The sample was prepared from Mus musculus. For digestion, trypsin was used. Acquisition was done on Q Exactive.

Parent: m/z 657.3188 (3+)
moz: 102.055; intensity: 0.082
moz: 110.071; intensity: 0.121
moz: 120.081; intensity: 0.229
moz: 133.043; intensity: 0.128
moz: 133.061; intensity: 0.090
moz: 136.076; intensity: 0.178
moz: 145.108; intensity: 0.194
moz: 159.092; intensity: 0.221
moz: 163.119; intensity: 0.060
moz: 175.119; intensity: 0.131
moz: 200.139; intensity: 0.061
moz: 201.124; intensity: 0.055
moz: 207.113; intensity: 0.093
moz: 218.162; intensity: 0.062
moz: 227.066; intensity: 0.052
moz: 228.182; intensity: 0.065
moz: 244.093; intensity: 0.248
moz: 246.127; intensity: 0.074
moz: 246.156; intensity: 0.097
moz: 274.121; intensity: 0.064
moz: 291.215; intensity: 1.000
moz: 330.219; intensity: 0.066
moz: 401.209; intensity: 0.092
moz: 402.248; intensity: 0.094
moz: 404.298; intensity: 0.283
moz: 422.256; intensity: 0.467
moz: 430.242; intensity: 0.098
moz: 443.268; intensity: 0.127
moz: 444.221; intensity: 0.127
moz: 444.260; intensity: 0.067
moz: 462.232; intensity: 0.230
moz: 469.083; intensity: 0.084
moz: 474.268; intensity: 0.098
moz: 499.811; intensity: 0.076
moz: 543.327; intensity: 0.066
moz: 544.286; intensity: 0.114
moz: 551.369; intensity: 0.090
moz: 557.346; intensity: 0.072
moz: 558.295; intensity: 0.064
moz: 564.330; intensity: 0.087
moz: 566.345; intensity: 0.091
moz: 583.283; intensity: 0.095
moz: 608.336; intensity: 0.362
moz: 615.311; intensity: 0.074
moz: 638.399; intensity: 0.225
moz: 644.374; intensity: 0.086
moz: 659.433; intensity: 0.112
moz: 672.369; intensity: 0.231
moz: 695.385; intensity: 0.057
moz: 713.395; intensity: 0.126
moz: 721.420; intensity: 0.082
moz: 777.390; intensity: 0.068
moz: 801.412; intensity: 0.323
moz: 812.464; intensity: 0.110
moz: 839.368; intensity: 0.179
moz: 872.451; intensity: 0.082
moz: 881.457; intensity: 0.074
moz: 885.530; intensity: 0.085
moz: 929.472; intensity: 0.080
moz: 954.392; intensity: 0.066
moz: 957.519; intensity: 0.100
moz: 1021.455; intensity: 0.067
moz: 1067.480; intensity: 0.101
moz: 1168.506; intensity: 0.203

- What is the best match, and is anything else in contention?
  1) [iTRAQ4plex]-TESPIEAGC[Carbamidomethyl]C[Carbamidomethyl]LWMK[iTRAQ4plex] (secure, 99%)

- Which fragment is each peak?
  291.215: y1
422.256: y2
608.336: y3
721.420: y4
881.457: y5
246.156: b1
462.232: b3
672.369: b5
801.412: b6
872.451: b7
929.472: b8
444.221: b3-H2O
218.162: a1
644.374: a5
102.055: imm(E)
133.043: imm(C(cam))
159.092: imm(W)
145.108: tag ion

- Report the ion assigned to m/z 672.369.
  Assignment for m/z 672.369: b5, i.e. the first 5 residues (TESPI), charge 1+.

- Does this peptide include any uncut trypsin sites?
  No missed sites.